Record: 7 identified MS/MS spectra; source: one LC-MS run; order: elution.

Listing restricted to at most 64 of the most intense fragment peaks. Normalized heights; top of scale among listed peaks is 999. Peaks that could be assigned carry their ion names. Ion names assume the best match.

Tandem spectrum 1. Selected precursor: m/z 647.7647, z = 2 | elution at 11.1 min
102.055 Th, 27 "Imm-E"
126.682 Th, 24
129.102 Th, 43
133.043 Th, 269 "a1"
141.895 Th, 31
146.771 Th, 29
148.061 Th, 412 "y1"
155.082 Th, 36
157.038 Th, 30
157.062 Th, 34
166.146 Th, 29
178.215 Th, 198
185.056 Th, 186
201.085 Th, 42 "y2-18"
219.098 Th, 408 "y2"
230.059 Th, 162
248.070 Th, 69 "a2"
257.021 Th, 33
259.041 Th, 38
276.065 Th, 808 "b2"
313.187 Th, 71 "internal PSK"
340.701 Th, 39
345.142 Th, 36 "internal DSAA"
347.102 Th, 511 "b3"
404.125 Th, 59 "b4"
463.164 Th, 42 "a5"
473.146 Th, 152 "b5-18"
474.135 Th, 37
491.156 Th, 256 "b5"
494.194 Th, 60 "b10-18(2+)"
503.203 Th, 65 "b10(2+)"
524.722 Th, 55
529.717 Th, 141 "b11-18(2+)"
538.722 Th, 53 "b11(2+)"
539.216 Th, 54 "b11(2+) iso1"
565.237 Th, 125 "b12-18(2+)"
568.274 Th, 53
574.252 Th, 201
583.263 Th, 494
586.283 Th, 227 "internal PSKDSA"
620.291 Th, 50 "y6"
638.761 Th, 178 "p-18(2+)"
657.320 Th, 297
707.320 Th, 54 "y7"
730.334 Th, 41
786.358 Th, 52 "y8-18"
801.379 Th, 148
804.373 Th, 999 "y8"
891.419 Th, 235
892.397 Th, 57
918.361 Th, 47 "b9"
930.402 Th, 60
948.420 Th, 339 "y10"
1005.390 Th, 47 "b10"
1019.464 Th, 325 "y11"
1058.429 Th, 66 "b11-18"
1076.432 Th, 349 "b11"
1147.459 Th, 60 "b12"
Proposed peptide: C(+57.02)DAGSPSKDSAAE
Match probability: 0.99
Lower-ranked matches: none found
Explained intensity: 71%; Cleavage: one end was not made by the enzyme

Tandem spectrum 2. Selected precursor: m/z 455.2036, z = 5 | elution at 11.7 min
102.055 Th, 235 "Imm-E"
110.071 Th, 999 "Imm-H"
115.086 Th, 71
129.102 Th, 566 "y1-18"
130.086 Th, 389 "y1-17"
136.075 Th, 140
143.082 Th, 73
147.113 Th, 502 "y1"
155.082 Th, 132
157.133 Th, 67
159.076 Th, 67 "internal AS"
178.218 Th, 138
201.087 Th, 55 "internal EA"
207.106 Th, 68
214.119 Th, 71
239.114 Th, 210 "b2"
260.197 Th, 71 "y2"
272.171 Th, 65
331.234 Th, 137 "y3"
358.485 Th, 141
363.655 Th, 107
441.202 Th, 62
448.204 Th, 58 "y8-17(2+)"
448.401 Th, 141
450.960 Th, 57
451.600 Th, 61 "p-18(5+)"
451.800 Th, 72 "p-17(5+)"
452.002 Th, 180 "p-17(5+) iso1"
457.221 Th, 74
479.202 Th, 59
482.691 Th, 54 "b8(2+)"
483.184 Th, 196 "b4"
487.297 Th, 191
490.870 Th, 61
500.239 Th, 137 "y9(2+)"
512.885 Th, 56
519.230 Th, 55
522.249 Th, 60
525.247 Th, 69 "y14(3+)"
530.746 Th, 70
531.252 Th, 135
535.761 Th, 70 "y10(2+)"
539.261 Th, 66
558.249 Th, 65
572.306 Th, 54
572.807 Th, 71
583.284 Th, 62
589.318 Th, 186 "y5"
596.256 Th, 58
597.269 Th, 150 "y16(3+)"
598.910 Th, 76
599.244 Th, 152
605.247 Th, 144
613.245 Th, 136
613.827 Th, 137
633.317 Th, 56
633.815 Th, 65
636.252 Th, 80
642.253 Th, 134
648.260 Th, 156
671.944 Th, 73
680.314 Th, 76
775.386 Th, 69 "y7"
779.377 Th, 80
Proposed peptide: HTEDTDHQHTASHGEEEALK
Match probability: 0.99
Lower-ranked matches: none found
Explained intensity: 54%; Cleavage: one end was not made by the enzyme

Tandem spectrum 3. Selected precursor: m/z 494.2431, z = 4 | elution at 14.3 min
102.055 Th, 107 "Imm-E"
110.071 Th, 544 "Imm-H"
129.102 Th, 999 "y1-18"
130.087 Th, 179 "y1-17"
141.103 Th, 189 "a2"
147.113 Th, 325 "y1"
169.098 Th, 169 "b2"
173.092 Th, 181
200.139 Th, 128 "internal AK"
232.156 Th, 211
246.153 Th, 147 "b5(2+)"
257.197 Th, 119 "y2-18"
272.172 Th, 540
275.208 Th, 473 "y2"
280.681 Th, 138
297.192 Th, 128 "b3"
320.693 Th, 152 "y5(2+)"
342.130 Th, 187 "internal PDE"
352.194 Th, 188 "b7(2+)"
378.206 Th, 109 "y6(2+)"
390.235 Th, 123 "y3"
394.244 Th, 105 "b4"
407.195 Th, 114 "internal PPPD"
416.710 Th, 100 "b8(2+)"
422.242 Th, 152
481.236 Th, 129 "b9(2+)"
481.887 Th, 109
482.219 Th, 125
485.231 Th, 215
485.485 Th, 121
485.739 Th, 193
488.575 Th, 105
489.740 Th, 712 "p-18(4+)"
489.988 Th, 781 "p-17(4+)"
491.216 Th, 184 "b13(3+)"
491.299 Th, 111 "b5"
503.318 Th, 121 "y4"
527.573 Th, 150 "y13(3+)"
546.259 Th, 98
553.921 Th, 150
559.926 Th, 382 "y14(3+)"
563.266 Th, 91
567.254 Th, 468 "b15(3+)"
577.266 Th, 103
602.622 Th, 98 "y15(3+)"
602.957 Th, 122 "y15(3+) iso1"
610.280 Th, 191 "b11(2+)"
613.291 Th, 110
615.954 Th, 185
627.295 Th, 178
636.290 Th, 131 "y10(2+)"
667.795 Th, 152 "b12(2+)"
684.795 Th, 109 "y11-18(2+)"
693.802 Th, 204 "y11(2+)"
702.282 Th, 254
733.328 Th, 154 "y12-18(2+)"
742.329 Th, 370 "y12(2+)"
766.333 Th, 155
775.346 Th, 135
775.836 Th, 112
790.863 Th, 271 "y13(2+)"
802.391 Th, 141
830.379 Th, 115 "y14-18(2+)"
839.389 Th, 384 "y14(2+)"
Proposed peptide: PAKPPPDEEEEDHIDKK
Match probability: 0.99
Lower-ranked matches: none found
Explained intensity: 72%; Cleavage: one end was not made by the enzyme

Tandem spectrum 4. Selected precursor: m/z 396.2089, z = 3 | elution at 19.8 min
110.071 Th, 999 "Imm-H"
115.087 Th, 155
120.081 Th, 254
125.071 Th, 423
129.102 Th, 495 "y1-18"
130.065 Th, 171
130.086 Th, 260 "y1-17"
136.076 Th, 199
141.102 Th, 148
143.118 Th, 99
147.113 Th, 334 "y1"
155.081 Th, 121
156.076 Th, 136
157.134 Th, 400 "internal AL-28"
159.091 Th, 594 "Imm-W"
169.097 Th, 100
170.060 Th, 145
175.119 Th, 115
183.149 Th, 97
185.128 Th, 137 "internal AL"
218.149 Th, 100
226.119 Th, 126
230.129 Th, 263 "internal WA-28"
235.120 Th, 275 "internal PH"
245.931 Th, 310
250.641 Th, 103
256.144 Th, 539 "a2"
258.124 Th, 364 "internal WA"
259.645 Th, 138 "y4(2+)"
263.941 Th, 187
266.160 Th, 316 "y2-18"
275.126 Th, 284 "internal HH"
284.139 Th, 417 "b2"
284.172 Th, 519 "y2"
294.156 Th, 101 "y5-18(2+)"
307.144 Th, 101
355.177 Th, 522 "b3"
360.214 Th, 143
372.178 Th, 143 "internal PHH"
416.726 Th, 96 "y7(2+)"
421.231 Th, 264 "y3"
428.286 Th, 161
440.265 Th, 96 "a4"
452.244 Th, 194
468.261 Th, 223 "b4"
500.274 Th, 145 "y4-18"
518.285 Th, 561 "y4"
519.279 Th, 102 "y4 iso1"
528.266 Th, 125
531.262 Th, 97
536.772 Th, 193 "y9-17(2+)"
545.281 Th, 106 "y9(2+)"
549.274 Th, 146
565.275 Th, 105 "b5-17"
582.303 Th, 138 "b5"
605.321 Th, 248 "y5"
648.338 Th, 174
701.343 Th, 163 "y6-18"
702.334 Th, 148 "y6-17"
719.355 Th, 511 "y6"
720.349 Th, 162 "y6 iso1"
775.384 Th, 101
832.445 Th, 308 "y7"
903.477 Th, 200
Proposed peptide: PWALNSPHHK
Match probability: 0.99
Lower-ranked matches: none found
Explained intensity: 71%; Cleavage: one end was not made by the enzyme

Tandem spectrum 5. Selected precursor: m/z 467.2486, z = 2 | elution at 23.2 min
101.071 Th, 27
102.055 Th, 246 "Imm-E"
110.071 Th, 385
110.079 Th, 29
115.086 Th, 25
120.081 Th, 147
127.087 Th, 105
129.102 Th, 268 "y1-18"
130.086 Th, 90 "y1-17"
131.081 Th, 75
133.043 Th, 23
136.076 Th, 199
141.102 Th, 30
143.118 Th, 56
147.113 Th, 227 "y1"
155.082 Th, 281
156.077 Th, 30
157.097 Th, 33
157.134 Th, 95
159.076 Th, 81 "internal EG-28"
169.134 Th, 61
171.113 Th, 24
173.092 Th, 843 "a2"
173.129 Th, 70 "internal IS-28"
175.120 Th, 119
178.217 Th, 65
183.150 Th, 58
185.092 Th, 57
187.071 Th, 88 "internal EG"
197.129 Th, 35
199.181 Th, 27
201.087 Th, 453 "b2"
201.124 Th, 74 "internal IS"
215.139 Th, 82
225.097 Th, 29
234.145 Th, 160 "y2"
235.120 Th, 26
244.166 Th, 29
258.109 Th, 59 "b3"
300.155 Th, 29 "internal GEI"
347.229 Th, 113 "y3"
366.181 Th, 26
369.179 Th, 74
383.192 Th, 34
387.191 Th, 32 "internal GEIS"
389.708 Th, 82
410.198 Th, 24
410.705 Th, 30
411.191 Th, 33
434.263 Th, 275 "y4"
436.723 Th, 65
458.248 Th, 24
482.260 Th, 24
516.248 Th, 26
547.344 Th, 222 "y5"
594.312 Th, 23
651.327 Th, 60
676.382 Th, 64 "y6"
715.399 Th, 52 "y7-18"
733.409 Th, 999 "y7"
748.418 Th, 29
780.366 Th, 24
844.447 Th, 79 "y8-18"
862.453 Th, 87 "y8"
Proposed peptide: AEGEISLSK
Match probability: 0.99
Lower-ranked matches: none found
Explained intensity: 63%; Cleavage: one end was not made by the enzyme

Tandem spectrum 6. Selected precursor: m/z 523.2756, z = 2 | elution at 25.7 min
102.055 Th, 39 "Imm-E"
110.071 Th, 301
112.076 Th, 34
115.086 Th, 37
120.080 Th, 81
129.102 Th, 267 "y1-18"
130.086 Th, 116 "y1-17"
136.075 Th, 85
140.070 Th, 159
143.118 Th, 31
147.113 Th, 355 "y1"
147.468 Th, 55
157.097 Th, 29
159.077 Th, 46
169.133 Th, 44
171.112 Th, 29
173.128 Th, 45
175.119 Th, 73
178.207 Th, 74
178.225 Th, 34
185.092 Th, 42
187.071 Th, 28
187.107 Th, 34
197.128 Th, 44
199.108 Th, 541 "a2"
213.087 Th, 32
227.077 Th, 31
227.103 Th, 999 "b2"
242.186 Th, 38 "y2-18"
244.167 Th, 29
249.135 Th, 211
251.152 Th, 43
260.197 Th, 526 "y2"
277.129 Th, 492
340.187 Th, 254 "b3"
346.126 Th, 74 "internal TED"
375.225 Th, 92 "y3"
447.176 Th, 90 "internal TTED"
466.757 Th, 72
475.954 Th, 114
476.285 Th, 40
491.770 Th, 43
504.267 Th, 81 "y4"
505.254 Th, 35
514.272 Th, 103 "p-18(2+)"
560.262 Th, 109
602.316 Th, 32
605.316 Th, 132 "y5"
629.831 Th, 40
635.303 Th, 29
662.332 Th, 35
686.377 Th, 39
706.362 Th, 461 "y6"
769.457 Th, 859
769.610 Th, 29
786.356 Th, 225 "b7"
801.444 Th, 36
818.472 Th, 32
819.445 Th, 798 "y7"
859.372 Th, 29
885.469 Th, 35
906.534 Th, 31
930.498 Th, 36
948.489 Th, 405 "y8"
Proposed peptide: PEITTEDIK
Match probability: 0.99
Lower-ranked matches: none found
Explained intensity: 59%; Cleavage: one end was not made by the enzyme

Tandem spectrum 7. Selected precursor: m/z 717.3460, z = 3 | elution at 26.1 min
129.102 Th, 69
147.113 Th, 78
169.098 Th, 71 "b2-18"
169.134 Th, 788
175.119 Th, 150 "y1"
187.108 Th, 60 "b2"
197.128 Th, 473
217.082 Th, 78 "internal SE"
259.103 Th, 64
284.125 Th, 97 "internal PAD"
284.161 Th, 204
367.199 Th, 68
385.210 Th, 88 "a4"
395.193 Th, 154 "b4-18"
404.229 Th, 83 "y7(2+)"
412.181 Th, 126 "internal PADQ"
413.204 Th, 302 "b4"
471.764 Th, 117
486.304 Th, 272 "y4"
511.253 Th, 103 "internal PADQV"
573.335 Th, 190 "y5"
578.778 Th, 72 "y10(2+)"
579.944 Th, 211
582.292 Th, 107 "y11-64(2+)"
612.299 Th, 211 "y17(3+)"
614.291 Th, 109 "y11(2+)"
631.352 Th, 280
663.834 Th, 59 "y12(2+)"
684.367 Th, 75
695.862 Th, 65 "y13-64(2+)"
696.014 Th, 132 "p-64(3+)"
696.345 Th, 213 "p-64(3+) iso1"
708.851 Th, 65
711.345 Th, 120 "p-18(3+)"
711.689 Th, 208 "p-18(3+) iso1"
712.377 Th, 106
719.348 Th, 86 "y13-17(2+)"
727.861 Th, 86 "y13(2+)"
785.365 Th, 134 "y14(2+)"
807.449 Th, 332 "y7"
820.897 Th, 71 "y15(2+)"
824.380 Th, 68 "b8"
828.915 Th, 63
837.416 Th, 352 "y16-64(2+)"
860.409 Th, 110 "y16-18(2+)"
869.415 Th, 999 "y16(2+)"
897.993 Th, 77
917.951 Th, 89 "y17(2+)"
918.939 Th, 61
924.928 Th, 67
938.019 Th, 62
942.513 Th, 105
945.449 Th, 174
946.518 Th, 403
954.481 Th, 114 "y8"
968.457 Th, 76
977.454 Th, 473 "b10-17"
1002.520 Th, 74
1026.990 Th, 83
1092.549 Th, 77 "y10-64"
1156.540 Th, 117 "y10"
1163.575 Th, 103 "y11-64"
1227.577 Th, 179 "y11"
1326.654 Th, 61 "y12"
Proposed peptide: VSEPPADQVASDM(+15.99)PHSPTLR
Match probability: 0.99
Lower-ranked matches: none found
Explained intensity: 63%; Cleavage: one end was not made by the enzyme

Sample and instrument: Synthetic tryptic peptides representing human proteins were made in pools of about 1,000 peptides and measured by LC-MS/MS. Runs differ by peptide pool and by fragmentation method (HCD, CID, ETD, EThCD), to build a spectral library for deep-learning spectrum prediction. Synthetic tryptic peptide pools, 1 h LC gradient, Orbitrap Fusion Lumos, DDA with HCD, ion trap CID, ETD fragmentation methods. Sample details: run type: standard; material: synthetic tryptic peptide pool. Tandem mass spectra were obtained by HCD. Source: synthetic peptides.